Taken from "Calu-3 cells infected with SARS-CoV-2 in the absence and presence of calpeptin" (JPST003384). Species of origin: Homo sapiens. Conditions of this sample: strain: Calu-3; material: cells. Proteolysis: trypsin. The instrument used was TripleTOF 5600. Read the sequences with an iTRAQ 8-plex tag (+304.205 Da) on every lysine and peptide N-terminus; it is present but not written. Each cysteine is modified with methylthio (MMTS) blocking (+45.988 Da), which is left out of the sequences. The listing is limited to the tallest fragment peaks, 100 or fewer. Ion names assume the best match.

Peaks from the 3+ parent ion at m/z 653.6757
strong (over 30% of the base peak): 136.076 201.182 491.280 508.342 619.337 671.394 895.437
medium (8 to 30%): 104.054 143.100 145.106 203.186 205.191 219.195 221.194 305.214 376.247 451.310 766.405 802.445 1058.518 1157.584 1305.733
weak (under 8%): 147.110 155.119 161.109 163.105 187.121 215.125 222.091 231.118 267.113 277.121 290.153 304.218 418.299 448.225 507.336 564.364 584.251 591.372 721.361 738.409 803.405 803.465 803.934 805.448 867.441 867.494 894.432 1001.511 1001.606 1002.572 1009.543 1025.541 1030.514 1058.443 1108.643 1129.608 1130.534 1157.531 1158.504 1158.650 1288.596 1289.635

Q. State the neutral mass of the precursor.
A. 1958.005 Da, which is the difference m/z − 1.00728 multiplied by 3.

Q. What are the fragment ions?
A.
104.054	immonium M
136.076	immonium Y
231.118	int(VM)
305.214	intact tag
376.247	b1
451.310	y1
491.280	b2
508.342	y2
619.337	b3
671.394	y3
738.409	a4
766.405	b4
802.445	y4
895.437	b5
1030.514	a6
1058.518	b6
1157.584	b7
1288.596	b8

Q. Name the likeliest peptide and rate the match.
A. ADQFEYVMYGK, secure

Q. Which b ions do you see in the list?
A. b1, b2, b3, b4, b5, b6, b7 and b8.

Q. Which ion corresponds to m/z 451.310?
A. m/z 451.310 corresponds to y1, i.e. the last residue (K), charge 1+.

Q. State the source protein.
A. DNA-directed RNA polymerases I, II, and III subunit RPABC3 (POLR2H, P52434), residues 85 to 95.